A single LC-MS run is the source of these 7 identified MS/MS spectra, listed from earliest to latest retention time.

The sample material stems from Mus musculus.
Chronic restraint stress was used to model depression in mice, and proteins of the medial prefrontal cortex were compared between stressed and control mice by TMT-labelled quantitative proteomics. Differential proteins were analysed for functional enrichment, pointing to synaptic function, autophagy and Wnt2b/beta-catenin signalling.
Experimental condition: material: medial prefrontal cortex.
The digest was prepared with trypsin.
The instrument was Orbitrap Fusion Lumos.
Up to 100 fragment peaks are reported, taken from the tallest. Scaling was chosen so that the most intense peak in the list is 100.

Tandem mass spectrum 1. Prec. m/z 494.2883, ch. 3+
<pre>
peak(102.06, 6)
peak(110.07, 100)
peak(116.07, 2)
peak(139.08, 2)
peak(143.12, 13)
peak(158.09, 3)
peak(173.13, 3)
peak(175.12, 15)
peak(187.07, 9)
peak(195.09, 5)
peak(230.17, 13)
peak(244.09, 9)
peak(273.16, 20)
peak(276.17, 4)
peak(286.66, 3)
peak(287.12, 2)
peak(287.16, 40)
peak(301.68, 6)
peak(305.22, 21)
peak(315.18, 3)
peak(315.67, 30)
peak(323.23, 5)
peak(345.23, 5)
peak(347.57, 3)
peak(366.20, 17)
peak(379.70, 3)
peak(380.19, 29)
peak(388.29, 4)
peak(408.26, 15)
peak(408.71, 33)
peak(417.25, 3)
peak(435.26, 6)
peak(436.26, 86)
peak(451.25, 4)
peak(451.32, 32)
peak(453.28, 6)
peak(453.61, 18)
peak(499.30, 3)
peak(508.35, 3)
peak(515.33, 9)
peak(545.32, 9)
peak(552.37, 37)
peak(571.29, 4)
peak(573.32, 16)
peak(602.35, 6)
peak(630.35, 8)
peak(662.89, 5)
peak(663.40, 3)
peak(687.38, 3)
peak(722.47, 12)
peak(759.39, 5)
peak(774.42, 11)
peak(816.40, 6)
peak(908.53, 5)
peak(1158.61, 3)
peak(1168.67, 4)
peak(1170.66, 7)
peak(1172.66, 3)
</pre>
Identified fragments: 451.32 y1 +K(+304.21) | 552.37 y2 +T | 722.47 y4 +GL | 908.53 y6 +GE | 436.26 b1 +(+304.21)-M | 573.32 b2 +H | 287.16 b2(2+) | 630.35 b3 +G | 315.67 b3(2+) | 759.39 b4 +E | 380.19 b4(2+) | 816.40 b5 +G | 408.71 b5(2+) | 417.25 y5-H2O(2+) | 408.26 a1 | 545.32 a2 | 187.07 int. GE | 195.09 int. HG | 244.09 int. GEG | 102.06 imm E | 110.07 imm H | 305.22 tag ion
Top hit: (+304.21)-MHGEGLTK(+304.21)
Probability: 0.99
Competing matches: none found
Modifications: a TMTpro tag on the N-terminus and a TMTpro tag on K8 | Error: +4.4 ppm | Explained intensity: 70% | Observed mass: 1479.843 Da

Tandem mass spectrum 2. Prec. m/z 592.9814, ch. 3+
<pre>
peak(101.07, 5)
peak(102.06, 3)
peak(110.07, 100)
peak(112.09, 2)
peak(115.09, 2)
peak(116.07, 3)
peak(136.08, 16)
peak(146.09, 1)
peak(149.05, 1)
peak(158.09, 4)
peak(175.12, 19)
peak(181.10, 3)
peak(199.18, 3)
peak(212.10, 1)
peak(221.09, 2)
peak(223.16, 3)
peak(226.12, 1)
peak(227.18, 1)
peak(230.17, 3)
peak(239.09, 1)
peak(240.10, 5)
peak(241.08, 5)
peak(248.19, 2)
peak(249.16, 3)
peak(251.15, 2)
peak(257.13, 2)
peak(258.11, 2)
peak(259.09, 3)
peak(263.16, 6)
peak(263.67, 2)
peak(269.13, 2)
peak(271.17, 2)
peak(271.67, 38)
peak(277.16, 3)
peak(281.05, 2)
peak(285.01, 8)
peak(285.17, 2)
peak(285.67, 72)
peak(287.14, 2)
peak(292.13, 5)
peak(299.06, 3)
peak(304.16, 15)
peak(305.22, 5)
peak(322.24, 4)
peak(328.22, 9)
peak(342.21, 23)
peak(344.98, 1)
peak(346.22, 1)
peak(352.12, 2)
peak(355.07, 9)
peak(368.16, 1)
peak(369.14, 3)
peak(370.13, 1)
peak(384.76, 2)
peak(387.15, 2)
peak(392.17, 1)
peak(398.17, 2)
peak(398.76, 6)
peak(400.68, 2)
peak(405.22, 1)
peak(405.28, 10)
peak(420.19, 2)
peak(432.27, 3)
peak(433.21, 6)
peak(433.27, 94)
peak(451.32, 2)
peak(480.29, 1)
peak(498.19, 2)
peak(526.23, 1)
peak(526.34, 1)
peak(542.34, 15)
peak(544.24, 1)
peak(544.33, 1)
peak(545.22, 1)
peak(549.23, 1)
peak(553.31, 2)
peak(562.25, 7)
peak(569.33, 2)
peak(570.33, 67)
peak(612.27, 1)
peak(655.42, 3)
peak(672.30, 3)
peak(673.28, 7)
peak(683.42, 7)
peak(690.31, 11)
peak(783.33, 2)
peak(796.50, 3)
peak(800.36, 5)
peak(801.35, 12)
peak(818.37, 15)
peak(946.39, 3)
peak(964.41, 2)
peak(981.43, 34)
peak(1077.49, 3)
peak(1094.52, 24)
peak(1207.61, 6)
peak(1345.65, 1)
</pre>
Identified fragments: 175.12 y1 +R | 304.16 y2 +E | 433.21 y3 +E | 562.25 y4 +E | 690.31 y5 +Q | 818.37 y6 +Q | 981.43 y7 +Y | 1094.52 y8 +L | 1207.61 y9 +L | 433.27 b1 +(+304.21)-Q | 570.33 b2 +H | 285.67 b2(2+) | 683.42 b3 +L | 342.21 b3(2+) | 796.50 b4 +L | 398.76 b4(2+) | 480.29 b5(2+) +Y | 158.09 y1-NH3 | 287.14 y2-NH3 | 544.24 y4-H2O | 545.22 y4-NH3 | 672.30 y5-H2O | 673.28 y5-NH3 | 800.36 y6-H2O | 801.35 y6-NH3 | 400.68 y6-H2O(2+) | 1077.49 y8-NH3 | 553.31 b2-NH3 | 277.16 b2-NH3(2+) | 405.28 a1 | 542.34 a2 | 655.42 a3 | 199.18 int. LL-CO | 223.16 int. HL-CO | 227.18 int. LL | 240.10 int. QE-H2O | 241.08 int. EE-H2O | 251.15 int. HL | 257.13 int. QQ | 258.11 int. QE | 259.09 int. EE | 292.13 int. YQ | 369.14 int. QEE-H2O | 387.15 int. QEE | 405.22 int. LYQ | 420.19 int. YQQ | 549.23 int. YQQE | 101.07 imm Q | 102.06 imm E | 110.07 imm H | 112.09 imm R-NH3 | 136.08 imm Y | 305.22 tag ion
Top hit: (+304.21)-QHLLYQQEEER
Probability: 0.99
Competing matches: none found
Modifications: a TMTpro tag on the N-terminus | Error: +5.4 ppm | Explained intensity: 82% | Observed mass: 1775.922 Da

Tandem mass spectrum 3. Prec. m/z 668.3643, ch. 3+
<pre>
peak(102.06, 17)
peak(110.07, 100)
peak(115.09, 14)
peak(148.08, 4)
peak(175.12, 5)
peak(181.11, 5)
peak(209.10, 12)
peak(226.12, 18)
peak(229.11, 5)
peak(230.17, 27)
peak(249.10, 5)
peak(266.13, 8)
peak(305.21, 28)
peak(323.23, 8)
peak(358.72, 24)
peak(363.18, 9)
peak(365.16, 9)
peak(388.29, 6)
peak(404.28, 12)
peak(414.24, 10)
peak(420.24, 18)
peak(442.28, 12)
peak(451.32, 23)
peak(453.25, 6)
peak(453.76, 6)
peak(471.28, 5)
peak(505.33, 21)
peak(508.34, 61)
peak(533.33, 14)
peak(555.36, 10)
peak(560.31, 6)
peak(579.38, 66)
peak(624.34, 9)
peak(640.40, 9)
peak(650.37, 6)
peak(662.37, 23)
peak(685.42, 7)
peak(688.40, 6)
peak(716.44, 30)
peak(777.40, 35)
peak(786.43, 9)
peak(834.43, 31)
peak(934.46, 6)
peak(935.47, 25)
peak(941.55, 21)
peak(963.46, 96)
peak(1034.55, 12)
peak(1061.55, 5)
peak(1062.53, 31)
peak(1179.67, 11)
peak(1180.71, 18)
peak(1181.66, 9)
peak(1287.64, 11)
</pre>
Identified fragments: 451.32 y1 +K(+304.21) | 508.34 y2 +G | 579.38 y3 +A | 716.44 y4 +H | 358.72 y4(2+) | 941.55 y6 +PQ | 471.28 y6(2+) | 420.24 b1 +(+304.21)-D | 533.33 b2 +L | 662.37 b3 +E | 777.40 b4 +D | 834.43 b5 +G | 963.46 b6 +E | 1062.53 b7 +V | 1287.64 b9 +PQ | 414.24 y5-NH3(2+) | 505.33 a2 | 935.47 a6 | 181.11 int. HA-CO | 209.10 int. HA | 226.12 int. PQ | 266.13 int. QH | 363.18 int. PQH | 102.06 imm E | 110.07 imm H | 305.21 tag ion
Top hit: (+304.21)-DLEDGEVPQHAGK(+304.21)
Probability: 0.99
Competing matches: none found
Modifications: a TMTpro tag on the N-terminus and a TMTpro tag on K13 | Error: +4.7 ppm | Explained intensity: 75% | Observed mass: 2002.071 Da

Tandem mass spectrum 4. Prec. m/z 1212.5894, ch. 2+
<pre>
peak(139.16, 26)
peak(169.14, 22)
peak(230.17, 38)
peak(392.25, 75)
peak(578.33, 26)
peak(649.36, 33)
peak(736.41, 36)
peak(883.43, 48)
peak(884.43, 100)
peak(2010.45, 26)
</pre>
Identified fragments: 883.43 y8 | 392.25 b1 +(+304.21)-S | 578.33 b2 +W | 649.36 b3 +A | 736.41 b4 +S
Top hit: (+304.21)-SWASPVYTETDGTFSSTQR
Probability: 0.90
Competing matches: none found
Modifications: a TMTpro tag on the N-terminus | Error: +3.2 ppm | Explained intensity: 51% | Observed mass: 2423.164 Da

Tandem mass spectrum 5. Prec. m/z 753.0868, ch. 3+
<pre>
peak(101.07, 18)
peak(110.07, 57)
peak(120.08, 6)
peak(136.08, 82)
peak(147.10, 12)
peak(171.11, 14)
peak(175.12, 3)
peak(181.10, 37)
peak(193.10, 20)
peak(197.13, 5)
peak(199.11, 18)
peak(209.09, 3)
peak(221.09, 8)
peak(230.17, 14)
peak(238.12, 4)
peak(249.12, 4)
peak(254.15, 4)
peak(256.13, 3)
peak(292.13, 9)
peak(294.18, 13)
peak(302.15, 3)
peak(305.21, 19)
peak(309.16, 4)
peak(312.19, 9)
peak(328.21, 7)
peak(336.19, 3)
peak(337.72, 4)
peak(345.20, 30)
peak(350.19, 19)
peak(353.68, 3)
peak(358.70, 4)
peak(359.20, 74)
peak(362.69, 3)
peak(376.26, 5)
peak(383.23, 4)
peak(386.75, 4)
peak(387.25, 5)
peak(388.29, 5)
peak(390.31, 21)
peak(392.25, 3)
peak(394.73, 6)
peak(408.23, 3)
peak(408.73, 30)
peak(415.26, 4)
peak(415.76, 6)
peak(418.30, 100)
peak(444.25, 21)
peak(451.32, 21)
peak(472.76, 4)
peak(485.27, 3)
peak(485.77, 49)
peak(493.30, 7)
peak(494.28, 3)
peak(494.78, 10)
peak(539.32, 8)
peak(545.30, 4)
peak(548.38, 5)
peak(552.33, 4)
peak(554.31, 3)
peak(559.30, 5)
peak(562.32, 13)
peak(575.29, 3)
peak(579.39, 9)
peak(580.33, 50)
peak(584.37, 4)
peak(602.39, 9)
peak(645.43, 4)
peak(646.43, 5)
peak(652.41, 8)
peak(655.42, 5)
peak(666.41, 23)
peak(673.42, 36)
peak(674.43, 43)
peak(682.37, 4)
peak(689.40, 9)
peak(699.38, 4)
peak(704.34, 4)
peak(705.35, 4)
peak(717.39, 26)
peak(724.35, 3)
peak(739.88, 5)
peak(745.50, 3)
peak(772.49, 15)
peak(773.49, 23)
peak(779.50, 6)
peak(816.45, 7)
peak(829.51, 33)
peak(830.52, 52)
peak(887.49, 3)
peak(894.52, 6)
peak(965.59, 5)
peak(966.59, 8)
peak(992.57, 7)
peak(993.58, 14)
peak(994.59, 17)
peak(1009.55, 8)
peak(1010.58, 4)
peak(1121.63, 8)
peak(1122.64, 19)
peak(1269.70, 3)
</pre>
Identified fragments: 451.32 y1 +K(+304.21) | 666.41 y3 +SQ | 779.50 y4 +L | 894.52 y5 +D | 1009.55 y6 +D | 1122.64 y7 +L | 1269.70 y8 +F | 392.25 b1 +(+304.21)-S | 493.30 b2 +T | 580.33 b3 +S | 717.39 b4 +H | 359.20 b4(2+) | 816.45 b5 +V | 408.73 b5(2+) | 887.49 b6 +A | 444.25 b6(2+) | 494.78 b7(2+) +T | 682.37 b10(2+) +FLD | 739.88 b11(2+) +D | 562.32 b3-H2O | 699.38 b4-H2O | 350.19 b4-H2O(2+) | 485.77 b7-H2O(2+) | 559.30 b8-H2O(2+) | 552.33 a3 | 689.40 a4 | 101.07 imm Q | 110.07 imm H | 120.08 imm F | 305.21 tag ion
Top hit: (+304.21)-STSHVATFLDDLSQK(+304.21)
Probability: 0.99
Competing matches: none found
Modifications: a TMTpro tag on the N-terminus and a TMTpro tag on K15 | Error: +6.1 ppm | Explained intensity: 39% | Observed mass: 2256.239 Da

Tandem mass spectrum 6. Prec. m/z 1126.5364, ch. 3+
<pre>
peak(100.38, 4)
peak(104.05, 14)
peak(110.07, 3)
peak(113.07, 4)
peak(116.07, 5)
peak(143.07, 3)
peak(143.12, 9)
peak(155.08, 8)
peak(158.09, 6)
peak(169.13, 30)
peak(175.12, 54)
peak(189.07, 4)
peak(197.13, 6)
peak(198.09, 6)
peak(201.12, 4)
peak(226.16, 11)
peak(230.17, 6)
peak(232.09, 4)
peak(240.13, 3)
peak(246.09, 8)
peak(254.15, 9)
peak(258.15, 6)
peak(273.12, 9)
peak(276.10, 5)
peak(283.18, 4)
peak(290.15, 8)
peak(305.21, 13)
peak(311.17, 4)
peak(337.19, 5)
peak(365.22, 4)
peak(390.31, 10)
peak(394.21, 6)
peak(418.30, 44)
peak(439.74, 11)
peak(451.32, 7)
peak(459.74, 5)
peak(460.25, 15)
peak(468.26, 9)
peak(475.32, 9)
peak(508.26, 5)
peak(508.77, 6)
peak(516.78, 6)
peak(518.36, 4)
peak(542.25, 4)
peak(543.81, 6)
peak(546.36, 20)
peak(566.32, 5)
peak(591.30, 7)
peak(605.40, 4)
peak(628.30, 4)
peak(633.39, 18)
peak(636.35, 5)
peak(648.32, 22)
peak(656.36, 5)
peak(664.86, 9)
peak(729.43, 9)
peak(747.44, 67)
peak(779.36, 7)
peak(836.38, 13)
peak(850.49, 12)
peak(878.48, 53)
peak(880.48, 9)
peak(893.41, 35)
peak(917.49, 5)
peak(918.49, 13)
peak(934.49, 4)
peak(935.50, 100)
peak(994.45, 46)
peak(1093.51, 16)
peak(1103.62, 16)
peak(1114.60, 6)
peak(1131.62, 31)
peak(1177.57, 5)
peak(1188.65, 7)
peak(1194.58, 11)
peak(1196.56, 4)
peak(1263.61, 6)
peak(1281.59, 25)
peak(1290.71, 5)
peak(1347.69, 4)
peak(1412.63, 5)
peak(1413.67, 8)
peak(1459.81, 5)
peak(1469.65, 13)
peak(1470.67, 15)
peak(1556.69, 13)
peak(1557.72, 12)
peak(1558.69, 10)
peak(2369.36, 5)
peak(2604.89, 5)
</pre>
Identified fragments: 175.12 y1 +R | 290.15 y2 +D | 460.25 y4 +GL | 591.30 y5 +M | 648.32 y6 +G | 779.36 y7 +M | 836.38 y8 +G | 893.41 y9 +G | 994.45 y10 +T | 1093.51 y11 +V | 1194.58 y12 +T | 1281.59 y13 +S | 1412.63 y14 +M | 1469.65 y15 +G | 1556.69 y16 +S | 418.30 b1 +(+304.21)-I | 475.32 b2 +G | 546.36 b3 +A | 633.39 b4 +S | 747.44 b5 +N | 878.48 b6 +M | 935.50 b7 +G | 1131.62 b9 +PV | 1188.65 b10 +G | 1459.81 b13 +TGI | 158.09 y1-NH3 | 273.12 y2-NH3 | 1263.61 y13-H2O | 729.43 b5-H2O | 917.49 b7-H2O | 918.49 b7-NH3 | 1114.60 b9-NH3 | 390.31 a1 | 518.36 a3 | 605.40 a4 | 850.49 a6 | 1103.62 a9 | 155.08 int. GP | 169.13 int. PV-CO | 189.07 int. MG | 197.13 int. PV | 201.12 int. IS | 232.09 int. SGS | 246.09 int. NM | 254.15 int. GPV | 258.15 int. VGT | 276.10 int. GSM | 311.17 int. GPVG | 104.05 imm M | 305.21 tag ion
Top hit: (+304.21)-IGASNMGPVGTGISGSMSGMSTVTGGMGMGLDR
Probability: 0.99
Competing matches: none found
Modifications: a TMTpro tag on the N-terminus | Error: -0.1 ppm | Explained intensity: 78% | Observed mass: 3376.587 Da

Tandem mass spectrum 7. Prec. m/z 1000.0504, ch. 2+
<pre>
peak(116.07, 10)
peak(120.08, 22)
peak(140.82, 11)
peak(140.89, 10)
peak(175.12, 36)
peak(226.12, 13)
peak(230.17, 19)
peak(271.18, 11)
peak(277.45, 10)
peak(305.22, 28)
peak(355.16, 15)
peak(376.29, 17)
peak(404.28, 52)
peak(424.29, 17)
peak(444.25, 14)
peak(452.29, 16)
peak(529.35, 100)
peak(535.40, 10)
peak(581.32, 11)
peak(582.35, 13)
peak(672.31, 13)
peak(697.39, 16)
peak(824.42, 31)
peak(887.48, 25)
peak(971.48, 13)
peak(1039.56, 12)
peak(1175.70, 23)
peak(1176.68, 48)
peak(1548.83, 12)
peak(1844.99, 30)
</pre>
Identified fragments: 175.12 y1 +R | 529.35 y4 +LQL | 1175.70 y10 | 452.29 b1 +(+304.21)-F | 581.32 b2 +E | 824.42 b4 +QD | 971.48 b5 +F | 271.18 y2-NH3 | 424.29 a1 | 120.08 imm F | 305.22 tag ion
Top hit: (+304.21)-FEQDFLTIGDLQLR
Probability: 0.90
Competing matches: none found
Modifications: a TMTpro tag on the N-terminus | Error: +5.8 ppm | Explained intensity: 47% | Observed mass: 1998.086 Da